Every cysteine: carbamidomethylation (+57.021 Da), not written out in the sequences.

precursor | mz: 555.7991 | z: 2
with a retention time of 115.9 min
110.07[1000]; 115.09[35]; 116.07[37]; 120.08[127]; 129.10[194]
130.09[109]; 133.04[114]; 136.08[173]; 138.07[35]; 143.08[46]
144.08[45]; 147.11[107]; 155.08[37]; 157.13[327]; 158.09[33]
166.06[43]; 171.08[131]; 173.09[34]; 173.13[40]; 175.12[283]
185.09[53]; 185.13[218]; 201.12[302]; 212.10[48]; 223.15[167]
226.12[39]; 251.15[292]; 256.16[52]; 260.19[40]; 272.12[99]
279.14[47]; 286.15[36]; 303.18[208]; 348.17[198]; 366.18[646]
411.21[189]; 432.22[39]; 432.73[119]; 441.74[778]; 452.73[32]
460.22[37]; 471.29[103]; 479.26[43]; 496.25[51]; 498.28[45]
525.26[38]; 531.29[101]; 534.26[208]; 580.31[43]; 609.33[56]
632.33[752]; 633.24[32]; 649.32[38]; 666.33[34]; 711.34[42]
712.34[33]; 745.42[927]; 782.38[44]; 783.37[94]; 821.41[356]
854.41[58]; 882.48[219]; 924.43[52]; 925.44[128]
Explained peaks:
  175.12 y1 +R
  303.18 y2 +Q
  432.22 y3 +E
  531.29 y4 +V
  632.33 y5 +T
  745.42 y6 +L
  882.48 y7 +H
  441.74 y7²⁺
  498.28 y8²⁺ +I
  366.18 b3 +DIH
  479.26 b4 +L
  580.31 b5 +T
  158.09 y1-NH3
  286.15 y2-NH3
  432.73 y7-H2O²⁺
  348.17 b3-H2O
  201.12 a2
  223.15 IH-CO internal
  251.15 IH internal
  110.07 imm H
Peptide candidates:
- DIHLTVEQR | 0.99
PTMs: none | Calculated monoisotopic mass: 1109.5829 Da | From protein: 2'-5'-oligoadenylate synthase-like protein (OASL, Q15646) | Residues: 353-361 | Neutral mass: 1109.584 Da

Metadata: The sample material stems from Homo sapiens. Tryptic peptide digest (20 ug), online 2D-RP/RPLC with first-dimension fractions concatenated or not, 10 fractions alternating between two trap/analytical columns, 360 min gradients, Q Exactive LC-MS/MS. Digestion protease: trypsin. Fragmentation by HCD.